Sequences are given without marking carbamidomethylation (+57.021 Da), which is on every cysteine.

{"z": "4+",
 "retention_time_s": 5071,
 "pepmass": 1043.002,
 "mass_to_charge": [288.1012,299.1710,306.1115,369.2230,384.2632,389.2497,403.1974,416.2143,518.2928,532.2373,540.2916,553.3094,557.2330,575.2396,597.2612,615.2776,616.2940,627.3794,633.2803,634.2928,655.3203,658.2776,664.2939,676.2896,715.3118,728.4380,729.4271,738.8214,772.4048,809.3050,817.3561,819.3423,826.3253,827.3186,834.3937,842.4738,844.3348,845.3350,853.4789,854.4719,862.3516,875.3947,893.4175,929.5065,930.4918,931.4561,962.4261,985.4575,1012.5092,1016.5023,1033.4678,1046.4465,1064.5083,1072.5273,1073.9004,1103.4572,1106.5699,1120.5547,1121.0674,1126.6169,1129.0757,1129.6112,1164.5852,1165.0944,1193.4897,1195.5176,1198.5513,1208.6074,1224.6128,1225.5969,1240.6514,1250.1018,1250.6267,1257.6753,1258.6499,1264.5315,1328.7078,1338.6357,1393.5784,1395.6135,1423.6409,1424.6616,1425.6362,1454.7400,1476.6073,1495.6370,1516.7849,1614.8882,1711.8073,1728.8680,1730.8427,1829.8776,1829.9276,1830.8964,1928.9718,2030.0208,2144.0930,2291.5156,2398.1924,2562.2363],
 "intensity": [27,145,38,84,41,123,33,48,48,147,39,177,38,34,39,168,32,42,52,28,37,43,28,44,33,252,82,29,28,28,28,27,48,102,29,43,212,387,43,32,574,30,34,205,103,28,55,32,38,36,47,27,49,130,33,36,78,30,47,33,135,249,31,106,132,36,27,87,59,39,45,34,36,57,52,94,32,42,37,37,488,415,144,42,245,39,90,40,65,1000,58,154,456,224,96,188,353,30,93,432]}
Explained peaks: 389.2497 -> y3 +NKK, 518.2928 -> y4 +E, 728.4380 -> y6 +PL, 842.4738 -> y7 +N, 929.5065 -> y8 +S, 1129.6112 -> y10 +SI, 1257.6753 -> y11 +Q, 1328.7078 -> y12 +A, 1516.7849 -> y14 +ST, 1728.8680 -> y16 +PD, 1829.9276 -> y17 +T, 1928.9718 -> y18 +V, 2030.0208 -> y19 +T, 2144.0930 -> y20 +N, 1072.5273 -> y20^2, 1129.0757 -> y21^2 +L, 1164.5852 -> y22^2 +A, 2562.2363 -> y24 +M(+15.99)S, 575.2396 -> b6, 676.2896 -> b7 +T, 862.3516 -> b9 +GE, 1046.4465 -> b11 +PS, 1193.4897 -> b12 +F, 1264.5315 -> b13 +A, 1393.5784 -> b14 +E, 1240.6514 -> y11-NH3, 1120.5547 -> y21-NH3^2, 2398.1924 -> y23-NH3, 557.2330 -> b6-H2O, 658.2776 -> b7-H2O, 715.3118 -> b8-H2O, 844.3348 -> b9-H2O, 845.3350 -> b9-NH3, 1476.6073 -> b15-H2O, 288.1012 -> int. M(+15.99)SA-H2O, 299.1710 -> int. ALN, 306.1115 -> int. M(+15.99)SA, 403.1974 -> int. PSFA, 416.2143 -> int. NTVT, 532.2373 -> int. PSFAE, 633.2803 -> int. PSFAET
First choice: TQGSSNTGEPSFAETIM(+15.99)SALNTVTPDSTAQSISNPLENKK (99%)
Molecular formula: C173H282N48O69S; Calculated monoisotopic mass: 4167.9754 Da; Matched intensity: 61%; Cleavages seen: 24 of 39; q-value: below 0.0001; Stretches of unproven order: T1-N6, G8-E9, P10-S11, T15-I16, M17-S18, P25-D26, S27-T28, S31-I32, P35-L36, N38-K40

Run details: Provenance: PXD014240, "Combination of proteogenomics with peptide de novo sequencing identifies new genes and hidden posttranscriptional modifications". The specimen is from Sordaria macrospora. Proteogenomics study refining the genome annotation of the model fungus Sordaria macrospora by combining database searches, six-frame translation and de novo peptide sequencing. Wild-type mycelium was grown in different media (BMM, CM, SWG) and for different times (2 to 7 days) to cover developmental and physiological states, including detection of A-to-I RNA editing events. Experimental condition: strain: R19027 (wild type); genotype: wild type; genome: PRJNA391581; material: mycelium; time: 7 days; medium: BMM liquid medium; method: trypsin digestion, pH 8. The proteins underwent trypsin digestion.